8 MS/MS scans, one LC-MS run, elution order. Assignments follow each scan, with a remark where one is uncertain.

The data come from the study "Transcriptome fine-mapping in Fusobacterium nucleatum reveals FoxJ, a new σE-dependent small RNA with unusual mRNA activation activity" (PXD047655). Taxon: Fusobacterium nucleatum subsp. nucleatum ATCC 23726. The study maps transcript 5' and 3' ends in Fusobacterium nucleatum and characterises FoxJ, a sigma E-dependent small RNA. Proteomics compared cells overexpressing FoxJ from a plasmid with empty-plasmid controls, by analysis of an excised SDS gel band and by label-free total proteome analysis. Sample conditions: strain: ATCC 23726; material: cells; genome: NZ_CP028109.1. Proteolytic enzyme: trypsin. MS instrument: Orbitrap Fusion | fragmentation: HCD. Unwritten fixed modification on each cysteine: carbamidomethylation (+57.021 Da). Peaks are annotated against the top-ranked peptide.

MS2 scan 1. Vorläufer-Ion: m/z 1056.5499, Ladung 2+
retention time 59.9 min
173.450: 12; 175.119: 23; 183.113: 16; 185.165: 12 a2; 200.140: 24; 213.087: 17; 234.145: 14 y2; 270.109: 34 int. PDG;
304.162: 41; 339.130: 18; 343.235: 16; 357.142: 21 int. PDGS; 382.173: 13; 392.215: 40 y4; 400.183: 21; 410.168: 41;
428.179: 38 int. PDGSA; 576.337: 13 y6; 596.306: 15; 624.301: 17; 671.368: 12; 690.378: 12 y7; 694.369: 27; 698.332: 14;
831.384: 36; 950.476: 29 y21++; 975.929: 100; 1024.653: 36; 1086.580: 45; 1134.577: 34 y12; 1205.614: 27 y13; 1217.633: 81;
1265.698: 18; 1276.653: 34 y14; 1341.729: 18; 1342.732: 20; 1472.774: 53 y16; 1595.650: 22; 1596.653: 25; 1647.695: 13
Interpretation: IVPDGSAPVAAGTTNANAISASK - 90%

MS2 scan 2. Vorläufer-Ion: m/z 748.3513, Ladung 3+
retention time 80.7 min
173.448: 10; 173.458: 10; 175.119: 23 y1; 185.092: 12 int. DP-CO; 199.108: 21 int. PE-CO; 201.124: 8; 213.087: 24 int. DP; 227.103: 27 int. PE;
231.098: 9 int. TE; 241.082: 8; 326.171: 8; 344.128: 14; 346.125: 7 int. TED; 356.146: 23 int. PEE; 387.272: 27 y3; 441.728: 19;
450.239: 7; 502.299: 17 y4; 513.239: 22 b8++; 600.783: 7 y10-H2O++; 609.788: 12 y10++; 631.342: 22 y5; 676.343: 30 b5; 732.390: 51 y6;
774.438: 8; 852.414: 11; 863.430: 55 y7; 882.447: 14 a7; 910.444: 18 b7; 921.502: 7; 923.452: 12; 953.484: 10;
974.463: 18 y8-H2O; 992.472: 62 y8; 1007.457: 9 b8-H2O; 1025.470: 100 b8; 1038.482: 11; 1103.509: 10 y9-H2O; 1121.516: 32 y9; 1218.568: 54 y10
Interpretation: KREFDAYDPEEMTEDVIR - 99%

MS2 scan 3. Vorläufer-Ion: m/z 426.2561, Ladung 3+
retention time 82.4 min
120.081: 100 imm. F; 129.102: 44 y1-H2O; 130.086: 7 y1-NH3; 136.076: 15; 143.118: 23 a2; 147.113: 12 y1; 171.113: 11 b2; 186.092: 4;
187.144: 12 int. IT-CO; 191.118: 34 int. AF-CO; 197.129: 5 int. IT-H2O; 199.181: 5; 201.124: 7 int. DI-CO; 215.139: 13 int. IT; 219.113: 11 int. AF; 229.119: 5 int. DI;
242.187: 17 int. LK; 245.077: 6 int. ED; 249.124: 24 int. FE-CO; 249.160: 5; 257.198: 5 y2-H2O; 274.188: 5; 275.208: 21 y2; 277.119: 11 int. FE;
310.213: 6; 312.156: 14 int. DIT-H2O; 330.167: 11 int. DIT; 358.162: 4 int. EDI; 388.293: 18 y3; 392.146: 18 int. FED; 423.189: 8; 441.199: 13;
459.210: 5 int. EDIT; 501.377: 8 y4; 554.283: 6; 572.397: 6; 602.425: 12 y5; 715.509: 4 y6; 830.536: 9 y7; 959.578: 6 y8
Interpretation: VAFEDITILKK - 99%

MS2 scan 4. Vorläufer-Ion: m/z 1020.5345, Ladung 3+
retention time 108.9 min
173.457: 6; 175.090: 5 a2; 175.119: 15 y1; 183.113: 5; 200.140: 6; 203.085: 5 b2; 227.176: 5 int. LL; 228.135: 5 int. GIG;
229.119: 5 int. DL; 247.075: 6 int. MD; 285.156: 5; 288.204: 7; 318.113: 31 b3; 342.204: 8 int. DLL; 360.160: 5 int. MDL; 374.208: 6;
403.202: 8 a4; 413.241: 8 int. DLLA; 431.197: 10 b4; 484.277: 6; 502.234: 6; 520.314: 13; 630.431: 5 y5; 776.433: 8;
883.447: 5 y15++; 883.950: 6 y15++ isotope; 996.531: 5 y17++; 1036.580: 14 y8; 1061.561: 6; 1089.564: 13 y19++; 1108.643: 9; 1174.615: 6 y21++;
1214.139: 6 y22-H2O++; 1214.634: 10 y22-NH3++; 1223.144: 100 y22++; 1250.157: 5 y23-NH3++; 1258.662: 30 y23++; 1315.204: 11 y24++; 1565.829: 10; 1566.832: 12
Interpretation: AMDLLAPGIGEIIGGSQREDNYELLTKR - 90%

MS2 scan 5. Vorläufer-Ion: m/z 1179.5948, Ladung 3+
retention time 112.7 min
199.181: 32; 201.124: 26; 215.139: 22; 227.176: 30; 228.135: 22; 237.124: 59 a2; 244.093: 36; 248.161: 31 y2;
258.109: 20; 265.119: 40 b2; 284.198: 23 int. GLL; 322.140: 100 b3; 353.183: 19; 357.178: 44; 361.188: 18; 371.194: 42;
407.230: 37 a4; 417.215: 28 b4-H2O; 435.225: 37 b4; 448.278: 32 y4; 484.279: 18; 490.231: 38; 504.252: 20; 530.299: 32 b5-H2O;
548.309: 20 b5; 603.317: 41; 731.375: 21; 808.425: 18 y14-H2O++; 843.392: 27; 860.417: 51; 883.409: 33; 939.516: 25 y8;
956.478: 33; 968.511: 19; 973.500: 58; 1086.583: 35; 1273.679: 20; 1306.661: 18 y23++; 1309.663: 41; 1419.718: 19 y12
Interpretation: TYGLLVYDKIDDISYGSTIDHDLYTNLSLTK - 90%

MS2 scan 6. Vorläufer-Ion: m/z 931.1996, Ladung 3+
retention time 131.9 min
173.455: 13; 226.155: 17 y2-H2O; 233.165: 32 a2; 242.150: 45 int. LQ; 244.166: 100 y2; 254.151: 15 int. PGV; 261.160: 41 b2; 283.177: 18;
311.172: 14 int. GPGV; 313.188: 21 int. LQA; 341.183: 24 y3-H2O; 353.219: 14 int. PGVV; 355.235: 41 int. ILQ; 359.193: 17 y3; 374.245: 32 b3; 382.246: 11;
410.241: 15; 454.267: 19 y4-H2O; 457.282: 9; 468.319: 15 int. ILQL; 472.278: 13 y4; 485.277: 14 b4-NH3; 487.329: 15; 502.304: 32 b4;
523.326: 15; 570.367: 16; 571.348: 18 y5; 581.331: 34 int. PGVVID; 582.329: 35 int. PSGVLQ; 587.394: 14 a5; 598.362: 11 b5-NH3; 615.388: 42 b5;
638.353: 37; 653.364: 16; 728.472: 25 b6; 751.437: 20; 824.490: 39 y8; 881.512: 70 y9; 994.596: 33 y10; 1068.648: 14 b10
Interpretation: FILQLLPSGVLQAGTCVIGPGVVIDPK - 99%

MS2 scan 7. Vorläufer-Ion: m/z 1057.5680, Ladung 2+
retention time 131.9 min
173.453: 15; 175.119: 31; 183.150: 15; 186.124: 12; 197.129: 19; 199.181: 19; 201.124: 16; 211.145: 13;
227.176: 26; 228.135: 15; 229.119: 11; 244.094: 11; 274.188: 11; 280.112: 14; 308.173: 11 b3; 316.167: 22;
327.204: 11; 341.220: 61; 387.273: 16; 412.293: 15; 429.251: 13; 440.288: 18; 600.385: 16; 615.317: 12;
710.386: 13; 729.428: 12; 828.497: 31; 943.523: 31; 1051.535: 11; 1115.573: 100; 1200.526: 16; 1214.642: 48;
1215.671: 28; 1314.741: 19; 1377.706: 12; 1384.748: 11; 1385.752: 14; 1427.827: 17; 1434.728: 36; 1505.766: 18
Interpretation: GIHNLENTLFMVATAEILK - 50%; alternatively MLHSRGVAMENKPFAIGVR selected as M+1 - 15%

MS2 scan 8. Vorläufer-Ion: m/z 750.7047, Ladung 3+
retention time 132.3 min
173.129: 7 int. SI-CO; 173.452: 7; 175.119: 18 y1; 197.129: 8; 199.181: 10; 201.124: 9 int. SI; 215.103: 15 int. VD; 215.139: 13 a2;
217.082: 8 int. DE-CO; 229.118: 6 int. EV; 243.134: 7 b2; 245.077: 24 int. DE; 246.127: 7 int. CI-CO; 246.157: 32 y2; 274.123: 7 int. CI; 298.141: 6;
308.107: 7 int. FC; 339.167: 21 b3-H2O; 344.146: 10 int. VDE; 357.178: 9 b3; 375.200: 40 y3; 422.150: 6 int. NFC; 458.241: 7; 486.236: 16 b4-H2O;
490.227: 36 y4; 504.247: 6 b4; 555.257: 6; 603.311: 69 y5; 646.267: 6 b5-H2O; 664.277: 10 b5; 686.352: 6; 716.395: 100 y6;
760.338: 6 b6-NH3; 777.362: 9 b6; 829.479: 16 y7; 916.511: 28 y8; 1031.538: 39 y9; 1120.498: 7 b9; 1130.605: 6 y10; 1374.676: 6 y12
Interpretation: ELNFCIVDEVDSILIDEAR - 99%